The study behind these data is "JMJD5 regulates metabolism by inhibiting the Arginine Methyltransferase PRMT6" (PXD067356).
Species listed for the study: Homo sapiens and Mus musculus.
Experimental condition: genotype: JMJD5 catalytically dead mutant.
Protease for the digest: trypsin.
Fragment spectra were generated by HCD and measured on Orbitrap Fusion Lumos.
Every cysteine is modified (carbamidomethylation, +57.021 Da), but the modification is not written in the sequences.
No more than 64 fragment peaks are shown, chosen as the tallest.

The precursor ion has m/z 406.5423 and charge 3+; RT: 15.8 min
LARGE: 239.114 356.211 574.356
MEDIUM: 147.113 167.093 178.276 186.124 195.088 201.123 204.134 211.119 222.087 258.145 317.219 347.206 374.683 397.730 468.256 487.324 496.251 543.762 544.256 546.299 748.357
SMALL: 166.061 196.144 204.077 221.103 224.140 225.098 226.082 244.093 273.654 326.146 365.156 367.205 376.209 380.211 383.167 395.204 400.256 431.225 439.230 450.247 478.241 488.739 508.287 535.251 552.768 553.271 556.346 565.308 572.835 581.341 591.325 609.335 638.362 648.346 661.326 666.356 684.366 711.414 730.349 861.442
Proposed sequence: IQDLSDNREK (confidence 0.99)
Error: +0.2 ppm
Bonds covered: 7 of 9
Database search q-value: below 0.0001
Protein's organism: Homo sapiens
Peak annotations: 748.357 = y(6); 147.113 = y(1); 544.256 = y(9)-NH3^2; 258.145 = y(2)-H2O; 546.299 = y(4); 543.762 = y(9)-H2O^2; 374.683 = y(6)^2; 488.739 = y(8)^2; 431.225 = y(7)^2; 661.326 = y(5); 861.442 = y(7); 273.654 = y(4)^2; 730.349 = y(6)-H2O; 224.140 = b(2)-H2O; 552.768 = y(9)^2
Likely co-fragmented peptide: THSGILGK (2+), giving 204.134 = y(2); 239.114 = b(2); 317.219 = y(3); 326.146 = b(3); 383.167 = b(4); 487.324 = y(5); 496.251 = b(5); 574.356 = y(6); 609.335 = b(6); 666.356 = b(7); 711.414 = y(7)